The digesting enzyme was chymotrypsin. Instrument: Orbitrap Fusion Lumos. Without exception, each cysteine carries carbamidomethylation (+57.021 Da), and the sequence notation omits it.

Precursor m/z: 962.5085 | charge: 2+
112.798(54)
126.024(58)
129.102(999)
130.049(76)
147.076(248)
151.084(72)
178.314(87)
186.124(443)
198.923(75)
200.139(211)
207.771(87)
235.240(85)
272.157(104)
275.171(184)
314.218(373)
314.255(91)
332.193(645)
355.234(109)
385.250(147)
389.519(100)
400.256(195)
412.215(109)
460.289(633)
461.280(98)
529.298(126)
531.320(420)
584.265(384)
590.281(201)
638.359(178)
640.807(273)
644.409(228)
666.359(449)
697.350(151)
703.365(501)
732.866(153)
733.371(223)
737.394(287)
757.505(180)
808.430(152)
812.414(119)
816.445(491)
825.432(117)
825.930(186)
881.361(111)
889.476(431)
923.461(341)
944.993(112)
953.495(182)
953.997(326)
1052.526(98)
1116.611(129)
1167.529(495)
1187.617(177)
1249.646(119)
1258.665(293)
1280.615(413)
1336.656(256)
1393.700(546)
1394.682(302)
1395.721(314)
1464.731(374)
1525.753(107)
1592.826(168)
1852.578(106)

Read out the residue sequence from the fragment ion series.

The neutral mass of the precursor (m/z 962.5085, 2+) is 1923.002 Da.

Here is the y series, read from the C-terminus and starting from water plus a proton (19.018):
y1 147.076: +128.058 = Q
y2 275.171: +128.095 = K
y3 332.193: +57.022 = G
y4 460.289: +128.096 = K
y5 531.320: +71.031 = A
y6 644.409: +113.089 = L/I
y7 757.505: +113.096 = L/I
y? 1258.665: +501.160 = a gap, left open
y? 1395.721: +137.056 = H
Last y ion to whole peptide (MH+): 528.29 = a gap, left open

b series, read from the N-terminus, starting from a proton (1.007):
b? 400.256: +399.249 = a gap, left open
b? 529.298: +129.042 = E
b? 666.359: +137.061 = H
b? 737.394: +71.035 = A
b? 808.430: +71.036 = A
b? 923.461: +115.031 = D
b? 1167.529: +244.068 = maybe D + E; order not shown
b? 1280.615: +113.086 = L/I
b? 1393.700: +113.085 = L/I
b? 1464.731: +71.031 = A
b? 1592.826: +128.095 = K
How far from the last b ion to MH+ minus water? 313.17 = a gap, left open

Together the steps give (399.249 Da)EHAAD(244.068 Da)LLAKGKQ, with each open stretch written as its mass. L stands for leucine or isoleucine, which have the same mass.

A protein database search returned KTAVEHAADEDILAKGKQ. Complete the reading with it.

KTAV accounts for the 399.249 gap (calc. 399.248).
ED accounts for the 244.068 gap (calc. 244.070).
Whole peptide: calculated 1923.006 Da, measured 1923.002.

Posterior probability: 99%
Ion assignments: 130.049 y1-NH3; 147.076 y1; 186.124 internal KG; 200.139 internal AK; 275.171 y2; 314.218 internal KGK; 332.193 y3; 400.256 b4; 460.289 y4; 529.298 b5; 531.320 y5; 584.265 b11++; 638.359 a6; 640.807 b12++; 644.409 y6; 666.359 b6; 697.350 b13++; 732.866 b14++; 733.371 b14++ isotope; 737.394 b7; 757.505 y7; 808.430 b8; 812.414 y15++; 825.432 b16++; 825.930 b16++ isotope; 889.476 b17++; 923.461 b9; 953.495 p-H2O++; 953.997 p-NH3++; 1167.529 b11; 1187.617 y11; 1258.665 y12; 1280.615 b12; 1393.700 b13; 1395.721 y13; 1464.731 b14; 1592.826 b15